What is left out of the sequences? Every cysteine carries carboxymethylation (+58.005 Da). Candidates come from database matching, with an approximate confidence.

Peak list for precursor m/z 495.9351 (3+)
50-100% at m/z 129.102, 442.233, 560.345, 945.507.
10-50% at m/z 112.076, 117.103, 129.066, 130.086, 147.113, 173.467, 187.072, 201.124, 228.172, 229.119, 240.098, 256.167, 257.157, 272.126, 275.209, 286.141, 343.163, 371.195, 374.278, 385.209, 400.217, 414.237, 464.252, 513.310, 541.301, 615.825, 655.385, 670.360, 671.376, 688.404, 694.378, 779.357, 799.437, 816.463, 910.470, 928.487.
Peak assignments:
129.102,y1-H2O
130.086,y1-NH3
147.113,y1
187.072,internal-DA
201.124,internal-VE-CO
228.172,a2
229.119,internal-VE
256.167,b2
275.209,y2
286.141,internal-DAV
371.195,b3
374.278,y3
414.237,a4
442.233,b4
464.252,y8-H2O++
513.310,a5
541.301,b5
560.345,y5
615.825,y11++
671.376,y6-NH3
688.404,y6
799.437,y7-NH3
816.463,y7
928.487,y8-NH3
945.507,y8
Shortlist:
* [Formyl]-VKDAVEQQGEVKK (prob. 90%)
Modifications: formylation on the N-terminus; Elemental formula: C63H108N18O23; Mass error: -0.0 ppm; Residues whose order the peaks leave open: V1-K2, G9-E10

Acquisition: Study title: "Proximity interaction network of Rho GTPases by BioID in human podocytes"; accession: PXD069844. The biological source of the sample is Homo sapiens. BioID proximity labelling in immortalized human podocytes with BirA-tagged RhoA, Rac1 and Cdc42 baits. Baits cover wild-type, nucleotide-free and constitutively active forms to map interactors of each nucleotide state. The peptides result from digestion with trypsin. Data were collected on Orbitrap Fusion.